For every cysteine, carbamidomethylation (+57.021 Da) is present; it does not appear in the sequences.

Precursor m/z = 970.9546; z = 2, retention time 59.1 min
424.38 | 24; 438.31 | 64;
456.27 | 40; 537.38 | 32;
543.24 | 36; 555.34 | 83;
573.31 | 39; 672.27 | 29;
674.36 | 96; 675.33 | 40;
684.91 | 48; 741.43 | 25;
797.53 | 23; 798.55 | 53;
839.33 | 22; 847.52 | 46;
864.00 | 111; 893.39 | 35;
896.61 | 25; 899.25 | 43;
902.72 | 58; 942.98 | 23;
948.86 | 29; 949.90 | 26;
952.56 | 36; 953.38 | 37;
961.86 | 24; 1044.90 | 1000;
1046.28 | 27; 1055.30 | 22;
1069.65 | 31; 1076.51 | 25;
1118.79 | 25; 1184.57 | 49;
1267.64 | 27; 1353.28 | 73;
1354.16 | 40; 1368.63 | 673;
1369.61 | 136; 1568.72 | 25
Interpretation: TTAVSIPEQDNIACTSPH, 90%
Mods: only the fixed ones
Formula: C80H129N23O31S
Error: +0.0 ppm
Intensity explained: 34%
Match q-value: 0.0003
Protein: Immunoglobulin superfamily containing leucine-rich repeat protein (ISLR, O14498)
Location: 197-214
Protein's organism: Homo sapiens
Peptide ends: one end was not made by the enzyme
Residues whose order the peaks leave open: T1-V4, P7-D10, N11-I12, A13-H18
Peak identities: b6-H2O (555.34), b6 (573.31), y6 (672.27), y12++ (684.91), y13++ (741.43), y8 (899.25), parent-H2O++ (961.86), y12 (1368.63), y12 isotope (1369.61), y14 (1568.72)

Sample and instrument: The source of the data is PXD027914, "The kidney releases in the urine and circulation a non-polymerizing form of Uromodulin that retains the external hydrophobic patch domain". The sample material stems from Homo sapiens. Recorded for this sample: method: Orbitrap Fusion Lumos, chymotrypsin digest, CID. The peptides come from proteins digested with chymotrypsin. Fragmentation mode: CID. Fragment masses are of low resolution, good to about 0.5 m/z.